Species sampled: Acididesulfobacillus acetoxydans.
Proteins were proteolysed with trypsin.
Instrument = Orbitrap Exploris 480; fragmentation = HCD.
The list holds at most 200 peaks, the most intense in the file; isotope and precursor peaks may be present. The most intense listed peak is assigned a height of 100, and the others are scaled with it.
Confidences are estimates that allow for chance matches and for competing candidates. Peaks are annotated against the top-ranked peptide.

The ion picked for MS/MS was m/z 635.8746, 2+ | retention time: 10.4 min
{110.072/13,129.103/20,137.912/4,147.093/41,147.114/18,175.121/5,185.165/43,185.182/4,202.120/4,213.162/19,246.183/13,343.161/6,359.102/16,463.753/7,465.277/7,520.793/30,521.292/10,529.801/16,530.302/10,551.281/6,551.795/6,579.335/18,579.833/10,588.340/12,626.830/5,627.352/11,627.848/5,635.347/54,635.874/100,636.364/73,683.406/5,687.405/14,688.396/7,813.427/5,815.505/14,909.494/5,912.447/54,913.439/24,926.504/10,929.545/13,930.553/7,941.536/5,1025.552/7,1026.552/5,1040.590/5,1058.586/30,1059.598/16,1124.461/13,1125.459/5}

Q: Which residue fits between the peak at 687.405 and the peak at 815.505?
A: The match is lysine (K): gap 128.100, residue mass 128.095.

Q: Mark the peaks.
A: 147.11 = y(1) +K | 246.18 = y(2) +V | 588.34 = y(5) +NEV | 687.41 = y(6) +V | 815.51 = y(7) +K | 929.55 = y(8) +N | 465.28 = y(8)²⁺ | 1058.59 = y(9) +E | 529.80 = y(9)²⁺ | 579.34 = y(10)²⁺ +V | 213.16 = b(2) +LV | 683.41 = b(6) | 926.50 = b(8) +NE | 463.75 = b(8)²⁺ | 1025.55 = b(9) +V | 129.10 = y(1)-H2O | 1040.59 = y(9)-H2O | 520.79 = y(9)-H2O²⁺ | 185.17 = a(2) | 627.35 = precursor-NH3²⁺ | 635.87 = precursor²⁺ | 343.16 = int(VEN) | 521.29 = y(9)-H2O²⁺ iso1 | 530.30 = y(9)²⁺ iso1 | 579.83 = y(10)²⁺ iso1 | 627.85 = precursor-NH3²⁺ iso1 | 930.55 = y(8) iso1 | 1026.55 = b(9) iso1 | 1059.60 = y(9) iso1

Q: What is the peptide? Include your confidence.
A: LVENKVNEVVK
Reliability: 99%

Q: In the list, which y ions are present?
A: y1, y2, y5, y6, y7, y8, y9 and y10.

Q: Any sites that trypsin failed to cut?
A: 1 (after K5).

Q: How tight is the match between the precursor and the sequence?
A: +4.2 ppm, based on a calculated m/z of 635.8719.